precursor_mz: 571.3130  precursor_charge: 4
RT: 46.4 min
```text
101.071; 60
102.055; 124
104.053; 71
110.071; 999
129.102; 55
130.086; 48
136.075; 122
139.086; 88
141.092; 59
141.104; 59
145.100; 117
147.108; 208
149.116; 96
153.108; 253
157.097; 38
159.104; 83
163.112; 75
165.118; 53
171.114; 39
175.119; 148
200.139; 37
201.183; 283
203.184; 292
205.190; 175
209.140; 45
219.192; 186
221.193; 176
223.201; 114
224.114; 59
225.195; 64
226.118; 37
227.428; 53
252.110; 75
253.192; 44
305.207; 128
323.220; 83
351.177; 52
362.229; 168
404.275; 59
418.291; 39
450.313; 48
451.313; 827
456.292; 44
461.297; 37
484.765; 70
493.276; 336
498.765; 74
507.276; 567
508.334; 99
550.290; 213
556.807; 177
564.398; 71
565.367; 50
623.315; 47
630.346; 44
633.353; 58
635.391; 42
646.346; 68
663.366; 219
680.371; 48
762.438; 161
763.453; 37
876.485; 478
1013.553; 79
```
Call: [iTRAQ8plex]-GMGLVNHVFTEDNLK[iTRAQ8plex] (near certain, 99%)
Chemical formula: C87[13C]14H164N26[15N]2O29S
Mass error: -5.3 ppm
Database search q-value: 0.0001
Protein match: Amidophosphoribosyltransferase (PPAT, A0A452EHA9)
Residues the ladder does not order: T10-N13
Annotation: immonium E (102.06), immonium M (104.05), immonium H (110.07), internal-VNH (351.18), b1 (362.23), y1 (451.31), b2 (493.28), b7-NH3 2+ (498.77), b7 2+ (507.28), b3 (550.29), b8 2+ (556.81), y2 (564.40), b9 2+ (630.35), b4 (663.37), b5 (762.44), b6 (876.49), b7 (1013.55)

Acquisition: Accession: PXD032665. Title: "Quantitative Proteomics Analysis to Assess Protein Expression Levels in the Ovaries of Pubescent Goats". Material from Capra hircus was analysed. The sample: strain: Anhui white goat; material: ovary; itraq mix: prepubertal and pubertal ovaries. The enzyme used for digestion was trypsin. The instrument was Q Exactive HF.